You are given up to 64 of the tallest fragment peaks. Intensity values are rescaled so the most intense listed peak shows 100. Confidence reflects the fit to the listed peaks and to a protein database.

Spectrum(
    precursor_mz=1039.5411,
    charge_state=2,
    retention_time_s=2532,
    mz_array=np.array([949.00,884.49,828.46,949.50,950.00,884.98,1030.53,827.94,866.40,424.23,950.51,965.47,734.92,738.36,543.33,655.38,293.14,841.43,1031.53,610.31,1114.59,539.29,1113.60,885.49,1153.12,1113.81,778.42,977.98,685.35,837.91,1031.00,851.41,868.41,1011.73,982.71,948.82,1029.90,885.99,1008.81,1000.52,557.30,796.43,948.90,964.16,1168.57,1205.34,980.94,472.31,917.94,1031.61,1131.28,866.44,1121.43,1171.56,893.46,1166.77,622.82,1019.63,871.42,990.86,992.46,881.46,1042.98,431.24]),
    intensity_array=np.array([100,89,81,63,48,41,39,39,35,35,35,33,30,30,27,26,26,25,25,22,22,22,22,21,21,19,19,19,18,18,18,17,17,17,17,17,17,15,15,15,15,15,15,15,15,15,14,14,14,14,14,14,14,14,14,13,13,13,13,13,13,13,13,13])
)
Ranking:
  LLGSTAEEKAIVQQWLEY (0.99)
Monoisotopic mass: 2077.0732 Da; Backbone bonds with an ion: 10 of 17; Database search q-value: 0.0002; Organism: Homo sapiens; Precursor neutral mass: 2077.068 Da
Fragment ions: 424.23 (y(3)), 610.31 (y(4)), 738.36 (y(5)), 866.40 (y(6)), 965.47 (y(7)), 472.31 (b(5)), 543.33 (b(6)), 1000.52 (b(10)), 1113.60 (b(11)), 734.92 (b(14) 2+), 827.94 (b(15) 2+), 884.49 (b(16) 2+), 949.00 (b(17) 2+), 293.14 (y(2)-H2O), 1030.53 (precursor-H2O 2+)

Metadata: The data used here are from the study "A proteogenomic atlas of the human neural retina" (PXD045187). The sample under study is from Homo sapiens. Sample details: material: neural retina; clinical group: healthy (no visual impairment). Enzyme: chymotrypsin. Instrument | timsTOF Pro 2. Fragment masses are of low resolution, good to about 0.5 m/z.